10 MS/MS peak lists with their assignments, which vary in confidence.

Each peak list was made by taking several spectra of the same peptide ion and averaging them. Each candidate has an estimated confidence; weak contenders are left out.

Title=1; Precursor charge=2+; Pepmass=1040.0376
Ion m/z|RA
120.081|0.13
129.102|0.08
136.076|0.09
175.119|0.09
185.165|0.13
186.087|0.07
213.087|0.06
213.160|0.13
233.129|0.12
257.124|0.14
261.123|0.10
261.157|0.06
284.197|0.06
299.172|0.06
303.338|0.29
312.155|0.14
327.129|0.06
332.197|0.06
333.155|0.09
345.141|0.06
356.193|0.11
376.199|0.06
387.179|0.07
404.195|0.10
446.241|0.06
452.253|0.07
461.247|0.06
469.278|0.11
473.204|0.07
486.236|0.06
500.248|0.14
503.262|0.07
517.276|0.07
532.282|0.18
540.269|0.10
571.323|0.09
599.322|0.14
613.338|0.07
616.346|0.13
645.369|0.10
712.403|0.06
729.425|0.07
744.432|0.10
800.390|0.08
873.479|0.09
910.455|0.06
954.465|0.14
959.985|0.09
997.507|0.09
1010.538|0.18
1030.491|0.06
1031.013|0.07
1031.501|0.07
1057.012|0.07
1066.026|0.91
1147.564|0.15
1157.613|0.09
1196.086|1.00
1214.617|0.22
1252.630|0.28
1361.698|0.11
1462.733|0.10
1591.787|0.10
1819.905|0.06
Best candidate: DATGIDPVSLIAFDKVVM[Oxidation]TA, low, 60%; something unlisted, low, 40%
Identified fragments:
120.081	imm. F
997.507	y9
1031.501	precursor-NH3++
1031.013	precursor-H2O++
345.141	b4
327.129	b4-H2O

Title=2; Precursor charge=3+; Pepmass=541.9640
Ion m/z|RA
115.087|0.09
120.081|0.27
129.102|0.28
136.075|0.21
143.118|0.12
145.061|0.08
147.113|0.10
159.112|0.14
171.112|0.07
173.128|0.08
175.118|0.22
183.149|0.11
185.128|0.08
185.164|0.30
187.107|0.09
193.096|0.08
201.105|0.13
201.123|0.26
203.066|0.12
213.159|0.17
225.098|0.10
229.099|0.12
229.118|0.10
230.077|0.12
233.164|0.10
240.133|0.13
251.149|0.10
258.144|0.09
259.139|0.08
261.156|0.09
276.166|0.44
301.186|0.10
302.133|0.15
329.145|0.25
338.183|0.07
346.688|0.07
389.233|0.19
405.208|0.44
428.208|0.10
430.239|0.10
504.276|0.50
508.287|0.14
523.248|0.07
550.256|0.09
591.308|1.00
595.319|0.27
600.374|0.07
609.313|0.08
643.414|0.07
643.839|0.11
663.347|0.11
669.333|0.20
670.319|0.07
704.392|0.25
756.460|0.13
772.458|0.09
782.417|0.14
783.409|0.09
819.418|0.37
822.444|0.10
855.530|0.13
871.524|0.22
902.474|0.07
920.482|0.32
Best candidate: APGESVPMVGVVEKPK, fairly high, 90%
Identified fragments:
129.102	y1-H2O
756.460	y7
855.530	y8
147.113	y1
523.248	b6-H2O
600.374	y5

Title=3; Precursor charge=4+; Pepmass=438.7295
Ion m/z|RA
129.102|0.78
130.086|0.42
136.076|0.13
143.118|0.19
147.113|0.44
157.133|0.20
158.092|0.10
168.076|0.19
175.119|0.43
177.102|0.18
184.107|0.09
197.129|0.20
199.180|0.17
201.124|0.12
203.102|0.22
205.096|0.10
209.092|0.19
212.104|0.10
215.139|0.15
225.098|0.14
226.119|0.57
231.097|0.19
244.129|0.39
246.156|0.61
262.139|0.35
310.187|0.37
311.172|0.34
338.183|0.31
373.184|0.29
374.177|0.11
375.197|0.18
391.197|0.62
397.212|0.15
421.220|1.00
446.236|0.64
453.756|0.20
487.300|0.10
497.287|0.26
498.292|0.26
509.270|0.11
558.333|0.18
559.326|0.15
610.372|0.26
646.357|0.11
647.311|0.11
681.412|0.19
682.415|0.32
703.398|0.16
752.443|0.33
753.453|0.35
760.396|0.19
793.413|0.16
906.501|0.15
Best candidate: DKFPQTELFRVEDK, high, 98%
Identified fragments:
129.102	y1-H2O
391.197	b3
226.119	b2-H2O
147.113	y1
130.086	y1-NH3
244.129	b2
262.139	y2
373.184	b3-H2O
453.756	y7++
793.413	y6
397.212	y6++
906.501	y7
509.270	y8-H2O++
646.357	y5

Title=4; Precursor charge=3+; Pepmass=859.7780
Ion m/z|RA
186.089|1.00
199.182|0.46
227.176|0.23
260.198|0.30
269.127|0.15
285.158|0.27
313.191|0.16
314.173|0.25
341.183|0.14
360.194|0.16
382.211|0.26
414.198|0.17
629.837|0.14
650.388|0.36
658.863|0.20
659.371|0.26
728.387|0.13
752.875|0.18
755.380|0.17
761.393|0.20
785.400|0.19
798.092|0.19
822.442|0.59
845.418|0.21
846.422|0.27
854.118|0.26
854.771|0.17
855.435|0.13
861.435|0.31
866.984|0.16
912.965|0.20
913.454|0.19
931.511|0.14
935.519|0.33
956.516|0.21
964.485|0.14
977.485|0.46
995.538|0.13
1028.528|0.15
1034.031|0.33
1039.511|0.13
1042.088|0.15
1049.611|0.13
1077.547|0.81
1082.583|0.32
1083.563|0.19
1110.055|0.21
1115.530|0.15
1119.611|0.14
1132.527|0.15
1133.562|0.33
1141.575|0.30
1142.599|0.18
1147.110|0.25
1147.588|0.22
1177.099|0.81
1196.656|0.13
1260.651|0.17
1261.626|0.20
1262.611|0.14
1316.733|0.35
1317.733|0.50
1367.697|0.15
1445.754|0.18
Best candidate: ANVESSKEWTKPGN[Deamidated]LIGN[Deamidated]GAYVLK, high, 99%
Identified fragments:
186.089	b2
822.442	y8
1317.733	y13
199.182	int. LI-CO
650.388	y6
935.519	y9
1082.583	y20++
260.198	y2
285.158	b3
854.118	precursor-NH3+++
659.371	y13++
1147.110	y21++
227.176	int. LI
845.418	b8
1110.055	b21++
798.092	y22+++
1445.754	y14
1260.651	b11
414.198	b4
866.984	y16++
1028.528	b20++
1115.530	b10-NH3
1132.527	b10
931.511	y17++
964.485	b18++
995.538	y18++
1196.656	y22++

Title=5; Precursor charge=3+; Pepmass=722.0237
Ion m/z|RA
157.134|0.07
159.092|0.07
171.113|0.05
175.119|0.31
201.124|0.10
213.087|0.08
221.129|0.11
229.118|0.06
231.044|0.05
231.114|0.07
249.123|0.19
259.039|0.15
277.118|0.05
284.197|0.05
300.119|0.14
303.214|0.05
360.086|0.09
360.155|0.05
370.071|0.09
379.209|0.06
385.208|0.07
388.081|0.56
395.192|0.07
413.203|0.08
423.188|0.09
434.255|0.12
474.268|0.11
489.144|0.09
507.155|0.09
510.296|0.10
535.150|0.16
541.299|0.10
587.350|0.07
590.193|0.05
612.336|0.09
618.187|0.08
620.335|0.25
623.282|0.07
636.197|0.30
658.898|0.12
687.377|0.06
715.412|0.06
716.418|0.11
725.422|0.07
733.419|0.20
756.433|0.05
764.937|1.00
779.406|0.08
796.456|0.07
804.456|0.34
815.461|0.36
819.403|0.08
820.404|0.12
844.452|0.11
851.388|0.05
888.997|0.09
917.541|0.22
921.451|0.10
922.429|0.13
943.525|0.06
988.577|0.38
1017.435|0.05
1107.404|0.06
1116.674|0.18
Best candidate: C[Pyro-carbamidomethyl]DEFTPDSLKALALWMKR, high, 99%
Identified fragments:
764.937	y13++
388.081	b3
988.577	y8
815.461	y14++
804.456	y6
175.119	y1
636.197	b5
620.335	y4
917.541	y7
733.419	y5
249.123	int. FT
1116.674	y9
535.150	b4
259.039	b2
300.119	int. PDS
922.429	b16-H2O++
434.255	y3
658.898	y11++
221.129	int. FT-CO
716.418	y12++
541.299	int. PDSLK
201.124	int. SL
370.071	b3-H2O
360.086	a3
507.155	a4
612.336	int. PDSLKA
888.997	y15++
413.203	int. PDSL
618.187	b5-H2O
213.087	int. PD
231.114	int. FT-H2O
159.092	imm. W
231.044	a2
277.118	int. EF
303.214	y2

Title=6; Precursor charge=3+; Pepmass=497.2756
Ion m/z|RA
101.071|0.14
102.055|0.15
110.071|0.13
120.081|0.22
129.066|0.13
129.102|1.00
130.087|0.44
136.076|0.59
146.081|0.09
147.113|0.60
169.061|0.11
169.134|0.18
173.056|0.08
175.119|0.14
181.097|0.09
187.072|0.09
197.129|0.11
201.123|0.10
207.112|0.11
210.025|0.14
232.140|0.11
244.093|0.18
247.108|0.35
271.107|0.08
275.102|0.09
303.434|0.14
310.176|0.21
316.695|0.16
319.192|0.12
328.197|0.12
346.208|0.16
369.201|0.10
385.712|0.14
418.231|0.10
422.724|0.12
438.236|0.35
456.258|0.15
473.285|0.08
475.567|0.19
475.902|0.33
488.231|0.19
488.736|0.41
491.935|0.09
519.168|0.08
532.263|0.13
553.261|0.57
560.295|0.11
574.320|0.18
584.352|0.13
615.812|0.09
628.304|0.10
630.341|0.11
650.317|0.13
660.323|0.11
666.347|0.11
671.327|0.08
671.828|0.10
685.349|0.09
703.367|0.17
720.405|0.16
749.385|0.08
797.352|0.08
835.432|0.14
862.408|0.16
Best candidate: ARVEKADGFQQLK, high, 99%
Identified fragments:
129.102	y1-H2O
147.113	y1
130.087	y1-NH3
120.081	imm. F
244.093	int. ADG
720.405	y6
456.258	b4
102.055	imm. E
385.712	b7++
101.071	imm. Q
835.432	y7
584.352	b5
319.192	b6-H2O++
328.197	b6++
615.812	b11++

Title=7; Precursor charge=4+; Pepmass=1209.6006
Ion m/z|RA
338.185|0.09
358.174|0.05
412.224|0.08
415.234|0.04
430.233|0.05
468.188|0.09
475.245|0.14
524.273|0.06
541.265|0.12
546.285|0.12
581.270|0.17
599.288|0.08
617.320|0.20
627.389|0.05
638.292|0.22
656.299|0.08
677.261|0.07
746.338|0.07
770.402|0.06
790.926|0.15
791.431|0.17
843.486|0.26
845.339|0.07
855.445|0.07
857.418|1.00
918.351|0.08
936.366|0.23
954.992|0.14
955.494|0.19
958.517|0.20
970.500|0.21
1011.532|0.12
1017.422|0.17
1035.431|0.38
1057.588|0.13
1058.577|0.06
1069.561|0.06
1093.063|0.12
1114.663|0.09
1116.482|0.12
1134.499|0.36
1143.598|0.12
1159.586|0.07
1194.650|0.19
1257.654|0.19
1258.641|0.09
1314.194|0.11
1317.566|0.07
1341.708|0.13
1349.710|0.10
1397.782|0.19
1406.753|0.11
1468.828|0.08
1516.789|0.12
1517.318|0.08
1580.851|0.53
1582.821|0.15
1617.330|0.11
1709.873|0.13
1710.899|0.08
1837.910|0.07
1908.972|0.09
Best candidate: ATTDC[Carbamidomethyl]QC[Carbamidomethyl]VVVGGSVGLAEGYLALVETYLAQEPAAFHVDLLAAHYR, high, 99%
Identified fragments:
1580.851	y14
1035.431	b9
1134.499	b10
843.486	y7
936.366	b8
958.517	y8
617.320	y5
955.494	y17++ isotope
1257.654	y22++
1194.650	y10
1017.422	b9-H2O
791.431	y14++ isotope
790.926	y14++
475.245	y3
954.992	y17++
1341.708	y11
1709.873	y15
1057.588	y9
1093.063	y19++
546.285	y4
1116.482	b10-H2O
1011.532	y18++
1143.598	y20++
1314.194	y23++
1349.710	y24++
338.185	y2
1908.972	y17
1710.899	y15 isotope
918.351	b8-H2O
855.445	y15++
1317.566	b13-H2O
677.261	b6
1058.577	y9 isotope
524.273	int. PAAFH

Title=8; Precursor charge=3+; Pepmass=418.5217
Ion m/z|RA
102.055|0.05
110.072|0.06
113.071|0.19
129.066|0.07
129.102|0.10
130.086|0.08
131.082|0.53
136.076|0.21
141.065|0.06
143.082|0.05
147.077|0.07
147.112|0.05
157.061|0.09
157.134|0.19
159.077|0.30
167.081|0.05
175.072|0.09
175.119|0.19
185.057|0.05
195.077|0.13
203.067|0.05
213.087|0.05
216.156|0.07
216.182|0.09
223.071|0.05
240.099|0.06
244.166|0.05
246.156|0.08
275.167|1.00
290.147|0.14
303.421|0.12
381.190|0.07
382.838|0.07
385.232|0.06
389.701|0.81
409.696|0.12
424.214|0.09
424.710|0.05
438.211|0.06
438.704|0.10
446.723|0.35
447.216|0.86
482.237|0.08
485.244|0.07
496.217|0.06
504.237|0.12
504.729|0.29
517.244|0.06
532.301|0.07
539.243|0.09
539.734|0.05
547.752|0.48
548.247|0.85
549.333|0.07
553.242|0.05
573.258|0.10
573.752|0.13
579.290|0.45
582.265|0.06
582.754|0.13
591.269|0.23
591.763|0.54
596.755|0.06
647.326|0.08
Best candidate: ASSDN[Deamidated]NDFRAR, fairly high, 90%; ASSDNN[Deamidated]DFRAR, very low, 5%
Localization is not certain.
Identified fragments for the first candidate:
275.167	y4++
447.216	y7++
548.247	y9++
389.701	y6++
591.763	y10++
131.082	a2
159.077	b2
504.729	y8++
175.119	y1
582.754	y10-H2O++
438.704	y7-NH3++
175.072	int. SS
157.061	int. SS-H2O
539.243	y9-H2O++
647.326	y5-NH3
246.156	y2
381.190	y6-NH3++
147.077	int. SS-CO
532.301	y4-NH3
438.211	y7-H2O++
496.217	y8-NH3++
385.232	y3-NH3
141.065	b2-H2O
539.734	y9-NH3++
185.057	int. SD-H2O
203.067	int. SD

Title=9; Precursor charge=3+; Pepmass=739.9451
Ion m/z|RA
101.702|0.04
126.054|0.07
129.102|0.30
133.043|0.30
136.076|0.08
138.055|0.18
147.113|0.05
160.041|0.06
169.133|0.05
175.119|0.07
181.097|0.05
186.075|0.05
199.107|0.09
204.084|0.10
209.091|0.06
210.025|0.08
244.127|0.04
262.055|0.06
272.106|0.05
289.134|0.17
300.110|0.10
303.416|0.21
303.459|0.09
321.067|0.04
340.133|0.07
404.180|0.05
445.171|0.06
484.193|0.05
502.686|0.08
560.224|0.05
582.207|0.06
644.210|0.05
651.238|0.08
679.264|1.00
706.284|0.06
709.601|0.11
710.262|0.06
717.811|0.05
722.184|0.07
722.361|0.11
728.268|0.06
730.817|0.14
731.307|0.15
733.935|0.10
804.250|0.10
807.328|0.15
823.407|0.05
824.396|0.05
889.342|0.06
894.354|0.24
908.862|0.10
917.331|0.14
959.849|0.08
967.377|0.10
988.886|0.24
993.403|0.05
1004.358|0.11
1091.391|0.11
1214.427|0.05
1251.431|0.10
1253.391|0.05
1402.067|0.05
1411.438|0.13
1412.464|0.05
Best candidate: C[Pyro-carbamidomethyl]RPSC[Carbamidomethyl]C[Carbamidomethyl]ISSC[Carbamidomethyl]C[Carbamidomethyl]KPSC[Carbamidomethyl]C[Carbamidomethyl]R, high, 99%
Identified fragments:
679.264	y5
133.043	imm. C(cam)
289.134	int. C[Carbamidomethyl]K
917.331	b7
1411.438	b11
1004.358	b8
1091.391	b9
967.377	y7
733.935	precursor-H2O+++
300.110	b2
804.250	b6
1251.431	b10
959.849	y15++
502.686	b8++
651.238	y10++
175.119	y1
340.133	y5++
889.342	a7
582.207	y4
484.193	b4
1214.427	y9
404.180	y6++
644.210	b5
1412.464	b11 isotope
321.067	int. C[Carbamidomethyl]C[Carbamidomethyl]

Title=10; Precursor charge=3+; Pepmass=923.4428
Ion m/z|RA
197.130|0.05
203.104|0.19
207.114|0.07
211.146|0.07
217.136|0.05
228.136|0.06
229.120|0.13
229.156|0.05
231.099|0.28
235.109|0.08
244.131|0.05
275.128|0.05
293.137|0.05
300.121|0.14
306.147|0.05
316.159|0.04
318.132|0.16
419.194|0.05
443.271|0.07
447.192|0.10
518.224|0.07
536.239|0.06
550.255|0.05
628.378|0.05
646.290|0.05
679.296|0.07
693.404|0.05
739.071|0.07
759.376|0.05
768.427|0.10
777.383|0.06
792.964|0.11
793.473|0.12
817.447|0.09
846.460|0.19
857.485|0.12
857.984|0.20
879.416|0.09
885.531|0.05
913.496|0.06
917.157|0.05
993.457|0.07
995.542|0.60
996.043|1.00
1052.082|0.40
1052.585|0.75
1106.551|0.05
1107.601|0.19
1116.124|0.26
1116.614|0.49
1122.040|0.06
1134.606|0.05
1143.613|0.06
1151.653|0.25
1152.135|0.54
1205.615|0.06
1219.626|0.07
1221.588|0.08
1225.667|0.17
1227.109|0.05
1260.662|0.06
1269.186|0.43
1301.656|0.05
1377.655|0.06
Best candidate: DLSPLWEMYKQGVDLNSIEWAHH, fairly high, 90%
Identified fragments:
229.120	b2
879.416	y7
1221.588	y10
993.457	y8
679.296	y5
1122.040	y18++
1377.655	y12
1106.551	y9
550.255	y4
275.128	y2-H2O
1227.109	y20++
293.137	y2
316.159	b3

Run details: The sample derives from Escherichia coli. Fragmentation | HCD.